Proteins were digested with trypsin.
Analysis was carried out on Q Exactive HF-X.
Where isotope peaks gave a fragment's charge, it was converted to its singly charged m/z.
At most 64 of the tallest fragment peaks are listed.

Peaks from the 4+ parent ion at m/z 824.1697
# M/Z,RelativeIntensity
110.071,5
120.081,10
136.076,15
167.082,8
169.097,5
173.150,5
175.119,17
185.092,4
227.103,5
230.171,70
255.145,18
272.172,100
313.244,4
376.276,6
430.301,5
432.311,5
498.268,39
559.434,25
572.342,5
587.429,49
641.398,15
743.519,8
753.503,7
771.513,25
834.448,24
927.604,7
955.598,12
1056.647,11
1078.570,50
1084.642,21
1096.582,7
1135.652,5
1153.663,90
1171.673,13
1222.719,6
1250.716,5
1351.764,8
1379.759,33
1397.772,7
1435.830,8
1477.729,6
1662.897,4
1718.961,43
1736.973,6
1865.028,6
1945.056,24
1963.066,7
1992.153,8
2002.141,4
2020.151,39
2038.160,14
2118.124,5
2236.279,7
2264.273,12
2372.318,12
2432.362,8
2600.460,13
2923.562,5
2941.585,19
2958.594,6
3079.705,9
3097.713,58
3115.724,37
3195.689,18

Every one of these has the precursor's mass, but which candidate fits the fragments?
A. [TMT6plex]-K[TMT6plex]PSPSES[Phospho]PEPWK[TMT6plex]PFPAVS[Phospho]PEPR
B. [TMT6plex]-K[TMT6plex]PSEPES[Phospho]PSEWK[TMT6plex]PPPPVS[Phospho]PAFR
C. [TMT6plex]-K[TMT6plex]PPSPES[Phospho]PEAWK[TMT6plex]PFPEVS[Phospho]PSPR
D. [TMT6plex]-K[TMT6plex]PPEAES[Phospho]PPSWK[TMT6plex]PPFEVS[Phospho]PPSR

Answer: A

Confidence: 99%
Annotated peaks: 272.17 -> y2, 1153.66 -> b7-H3PO4, 230.17 -> tag ion, 1078.57 -> y10-H3PO4, 587.43 -> b1, 1718.96 -> y13-H3PO4, 498.27 -> y4, 2020.15 -> b12-H3PO4, 1379.76 -> b9-H3PO4, 559.43 -> a1, 771.51 -> b3, 1945.06 -> y15-H3PO4, 834.45 -> y8-H3PO4, 1084.64 -> b6, 255.15 -> y2-NH3, 175.12 -> y1, 641.40 -> internal PWK[TMT6plex], 955.60 -> b5, 2264.27 -> b14-H3PO4, 1056.65 -> a6, 120.08 -> F immonium, 1435.83 -> y11-H3PO4, 743.52 -> a3, 167.08 -> internal PS-H2O, 2432.36 -> b16-H3PO4, 753.50 -> b3-H2O, 927.60 -> a5, 1477.73 -> b9, 227.10 -> internal PE, 169.10 -> internal PA, 2118.12 -> b12, 1250.72 -> b8-H3PO4, 1662.90 -> b11-H3PO4, 185.09 -> internal PS